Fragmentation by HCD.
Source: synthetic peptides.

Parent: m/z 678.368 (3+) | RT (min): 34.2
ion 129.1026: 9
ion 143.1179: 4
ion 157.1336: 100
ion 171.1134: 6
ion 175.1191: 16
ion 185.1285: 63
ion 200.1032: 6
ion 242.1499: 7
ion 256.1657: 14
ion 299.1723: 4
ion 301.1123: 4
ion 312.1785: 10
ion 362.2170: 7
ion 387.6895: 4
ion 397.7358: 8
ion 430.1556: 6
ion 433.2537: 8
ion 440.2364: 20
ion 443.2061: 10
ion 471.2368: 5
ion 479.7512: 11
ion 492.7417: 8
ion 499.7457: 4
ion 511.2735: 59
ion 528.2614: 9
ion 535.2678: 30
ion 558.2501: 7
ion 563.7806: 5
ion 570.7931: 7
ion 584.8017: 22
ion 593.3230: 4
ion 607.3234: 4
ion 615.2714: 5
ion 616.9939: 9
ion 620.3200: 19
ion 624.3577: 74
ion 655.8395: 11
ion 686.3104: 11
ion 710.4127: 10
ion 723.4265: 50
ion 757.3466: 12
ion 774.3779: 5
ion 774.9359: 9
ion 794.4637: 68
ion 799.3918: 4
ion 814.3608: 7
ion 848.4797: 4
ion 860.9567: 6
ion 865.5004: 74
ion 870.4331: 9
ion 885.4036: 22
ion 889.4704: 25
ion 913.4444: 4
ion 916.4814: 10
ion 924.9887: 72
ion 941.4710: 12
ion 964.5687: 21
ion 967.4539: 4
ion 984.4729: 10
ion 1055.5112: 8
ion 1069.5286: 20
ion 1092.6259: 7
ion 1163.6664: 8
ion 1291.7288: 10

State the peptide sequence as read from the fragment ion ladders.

A precursor at m/z 678.368 with charge 3+ means a neutral mass of 2032.082 Da.

Reading the y ions from the C-terminus, with water plus a proton (19.018) as the start:
y1 175.1191: +156.1013 = R
y2 312.1785: +137.0594 = H
y3 440.2364: +128.0579 = Q
y4 511.2735: +71.0371 = A
y5 624.3577: +113.0842 = L/I
y6 723.4265: +99.0688 = V
y7 794.4637: +71.0372 = A
y8 865.5004: +71.0367 = A
y9 964.5687: +99.0683 = V
y10 1092.6259: +128.0572 = Q
y11 1163.6664: +71.0405 = A
y 1291.7288: +128.0624 = a gap consistent with Q, or A + G
From the last y ion up to MH+: 741.36 = a gap (residues unknown)

In the b series, reading runs from the N-terminus and begins at a proton (1.007):
b2 185.1285: +184.1212 = a gap consistent with A + L/I
b3 256.1657: +71.0372 = A
b 799.3918: +543.2261 = a gap (residues unknown)
b 870.4331: +71.0413 = A
b 941.4710: +71.0379 = A
b 1069.5286: +128.0576 = Q

Between the cleavages of b 256.1657 and y 1291.7288, by the precursor mass: 486.20 = a gap (residues unknown)
Between the cleavages of b 799.3918 and y 1291.7288, by the precursor mass: 57.02 = G

Together the steps give <gap 184.1212>A<gap 486.20>GAAQVAAVLAQHR, with each open stretch written as its mass. L = Leu or Ile.

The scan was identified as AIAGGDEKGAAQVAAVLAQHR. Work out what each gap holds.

AI accounts for the 184.1212 gap (calc. 184.121).
GGDEK accounts for the 486.20 gap (calc. 486.207).
Calculated mass 2032.081 Da; observed 2032.082 Da.

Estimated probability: 99%
Matched peaks:
175.1191 → y1 +R
312.1785 → y2 +H
440.2364 → y3 +Q
511.2735 → y4 +A
624.3577 → y5 +L
723.4265 → y6 +V
362.2170 → y6^2
794.4637 → y7 +A
397.7358 → y7^2
865.5004 → y8 +A
433.2537 → y8^2
964.5687 → y9 +V
1092.6259 → y10 +Q
1163.6664 → y11 +A
1291.7288 → y13 +GA
710.4127 → y14^2 +K
774.9359 → y15^2 +E
860.9567 → y17^2 +GD
889.4704 → y18^2 +G
924.9887 → y19^2 +A
616.9939 → y19^3
185.1285 → b2 +AI
256.1657 → b3 +A
799.3918 → b9
870.4331 → b10 +A
941.4710 → b11 +A
471.2368 → b11^2
1069.5286 → b12 +Q
535.2678 → b12^2
584.8017 → b13^2 +V
620.3200 → b14^2 +A
655.8395 → b15^2 +A
848.4797 → y8-NH3
916.4814 → y19-NH3^2
157.1336 → a2
143.1179 → internal-VA-CO
171.1134 → internal-VA
200.1032 → internal-AQ
242.1499 → internal-IAG
299.1723 → internal-AQV
301.1123 → internal-AGGD